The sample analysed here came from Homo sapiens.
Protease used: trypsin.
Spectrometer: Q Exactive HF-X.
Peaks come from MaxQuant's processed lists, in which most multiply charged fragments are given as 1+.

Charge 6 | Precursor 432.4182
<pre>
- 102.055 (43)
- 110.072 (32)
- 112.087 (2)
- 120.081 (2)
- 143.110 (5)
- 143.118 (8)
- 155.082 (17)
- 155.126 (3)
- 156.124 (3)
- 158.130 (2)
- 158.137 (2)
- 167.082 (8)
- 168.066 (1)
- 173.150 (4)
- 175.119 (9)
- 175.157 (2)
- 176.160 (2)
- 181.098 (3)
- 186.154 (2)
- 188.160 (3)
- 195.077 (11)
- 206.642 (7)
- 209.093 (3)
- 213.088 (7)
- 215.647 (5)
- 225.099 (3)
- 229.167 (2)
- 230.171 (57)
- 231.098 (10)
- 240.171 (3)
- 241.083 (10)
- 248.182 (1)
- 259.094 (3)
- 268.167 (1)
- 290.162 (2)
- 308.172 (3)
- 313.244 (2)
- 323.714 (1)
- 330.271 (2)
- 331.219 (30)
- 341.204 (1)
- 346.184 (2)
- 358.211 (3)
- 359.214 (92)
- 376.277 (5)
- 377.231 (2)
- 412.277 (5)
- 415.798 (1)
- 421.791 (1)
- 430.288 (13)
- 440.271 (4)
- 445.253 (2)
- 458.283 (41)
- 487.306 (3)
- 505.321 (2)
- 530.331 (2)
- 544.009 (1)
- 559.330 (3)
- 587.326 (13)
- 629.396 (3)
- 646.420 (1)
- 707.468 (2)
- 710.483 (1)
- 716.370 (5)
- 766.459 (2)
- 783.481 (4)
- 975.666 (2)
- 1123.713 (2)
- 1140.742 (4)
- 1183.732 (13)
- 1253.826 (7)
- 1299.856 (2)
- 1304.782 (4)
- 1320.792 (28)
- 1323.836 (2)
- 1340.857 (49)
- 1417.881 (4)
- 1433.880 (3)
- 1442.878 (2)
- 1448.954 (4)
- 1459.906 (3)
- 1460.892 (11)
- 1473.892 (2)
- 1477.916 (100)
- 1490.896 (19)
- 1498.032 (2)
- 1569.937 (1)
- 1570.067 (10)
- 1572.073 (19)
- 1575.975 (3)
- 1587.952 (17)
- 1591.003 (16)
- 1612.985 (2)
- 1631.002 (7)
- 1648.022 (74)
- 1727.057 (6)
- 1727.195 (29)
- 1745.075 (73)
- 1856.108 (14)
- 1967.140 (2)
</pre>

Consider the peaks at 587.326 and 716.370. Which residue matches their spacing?
The gap comes to 129.044. The residue that fits is glutamate (E), residue mass 129.043.

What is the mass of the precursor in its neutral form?
2588.466 Da, i.e. (m/z − 1.00728) × 6.

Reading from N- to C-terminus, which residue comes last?
Arginine (R)

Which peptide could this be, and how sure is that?
[TMT6plex]-EVEEEPGIHSLK[TMT6plex]HNK[TMT6plex]R
ID confidence: 0.99
Other candidates: none

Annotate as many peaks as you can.
imm. E: 102.055
imm. H: 110.072
imm. R-NH3: 112.087
internal PG: 155.082
y_1: 175.119
internal HS: 225.099
cleaved tag: 230.171
internal EE-CO: 231.098
internal EE-H2O: 241.083
internal EE: 259.094
internal PGI: 268.167
internal GIH: 308.172
y_3++: 323.714
a_1: 331.219
b_1: 359.214
a_2: 430.288
b_2-H2O: 440.271
b_2: 458.283
a_3: 559.330
b_3: 587.326
y_3-NH3: 629.396
y_3: 646.420
b_4: 716.370
y_4-NH3: 766.459
y_4: 783.481
y_5-NH3: 1123.713
y_5: 1140.742
y_6: 1253.826
y_7-NH3: 1323.836
y_7: 1340.857
y_8-H2O: 1459.906
y_8-NH3: 1460.892
y_8: 1477.916
y_9: 1591.003
y_10-NH3: 1631.002
y_10: 1648.022
y_11-H2O: 1727.057
y_11: 1745.075
y_12-H2O: 1856.108

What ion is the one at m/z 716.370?
Identity of m/z 716.370: b_4 - the first 4 residues (EVEE), charge 1+.

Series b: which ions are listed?
b1, b2, b3 and b4.

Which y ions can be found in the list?
y1, y3, y4, y5, y6, y7, y8, y9, y10 and y11.